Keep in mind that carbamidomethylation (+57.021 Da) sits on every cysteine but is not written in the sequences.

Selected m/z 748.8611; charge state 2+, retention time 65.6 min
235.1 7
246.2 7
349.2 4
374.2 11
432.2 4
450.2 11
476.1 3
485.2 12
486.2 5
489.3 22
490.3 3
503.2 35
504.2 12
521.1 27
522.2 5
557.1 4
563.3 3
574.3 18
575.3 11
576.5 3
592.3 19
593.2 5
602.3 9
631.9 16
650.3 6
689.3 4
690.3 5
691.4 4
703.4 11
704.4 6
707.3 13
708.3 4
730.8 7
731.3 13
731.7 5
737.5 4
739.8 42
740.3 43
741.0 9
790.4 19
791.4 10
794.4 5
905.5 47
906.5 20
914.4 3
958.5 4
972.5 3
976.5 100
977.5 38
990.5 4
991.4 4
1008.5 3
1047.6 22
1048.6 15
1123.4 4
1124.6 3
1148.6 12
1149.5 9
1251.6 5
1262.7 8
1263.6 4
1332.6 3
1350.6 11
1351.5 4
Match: SFNTAADSTIDGAVK
Confidence: very strong
Other possibilities: none in contention
Modified residues: none | Calculated mass: 1495.7155 Da | Error: -5.2 ppm | Explained intensity: 81% | Bond coverage: 12 of 14 | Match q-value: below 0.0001 | Organism: Prymnesium parvum | Observed mass: 1495.708 Da | Order not fixed by the main ion series: S1-F2, G12-A13
Annotated peaks:
235.1 7 b2
246.2 7 y2
349.2 4 b3
374.2 11 y4
432.2 4 b4-18
450.2 11 b4
476.1 3 ?
485.2 12 ?
486.2 5 ?
489.3 22 y5
490.3 3 y5 13C
503.2 35 b5-18
504.2 12 ?
521.1 27 b5
522.2 5 b5 13C
557.1 4 ?
563.3 3 ?
574.3 18 b6-18
575.3 11 ?
576.5 3 ?
592.3 19 b6
593.2 5 b6 13C
602.3 9 y6
631.9 16 y13(2+)
650.3 6 ?
689.3 4 b7-18
690.3 5 b7-17
691.4 4 ?
703.4 11 y7
704.4 6 y7 13C
707.3 13 b7
708.3 4 b7 13C
730.8 7 ?
731.3 13 ?
731.7 5 ?
737.5 4 ?
739.8 42 ?
740.3 43 precursor-18(2+)
741.0 9 ?
790.4 19 y8
791.4 10 y8 13C
794.4 5 b8
905.5 47 y9
906.5 20 y9 13C
914.4 3 ?
958.5 4 y10-18
972.5 3 ?
976.5 100 y10
977.5 38 y10 13C
990.5 4 b10-18
991.4 4 ?
1008.5 3 b10
1047.6 22 y11
1048.6 15 y11 13C
1123.4 4 b11
1124.6 3 b11 13C
1148.6 12 y12
1149.5 9 y12 13C
1251.6 5 b13
1262.7 8 y13
1263.6 4 y13 13C
1332.6 3 b14-18
1350.6 11 b14
1351.5 4 b14 13C

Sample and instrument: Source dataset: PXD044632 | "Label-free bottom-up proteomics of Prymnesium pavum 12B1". Sample from Prymnesium parvum. Enzyme: trypsin. Recorded with CID fragmentation (instrument: Orbitrap Fusion). Fragment m/z values are accurate only to about 0.5.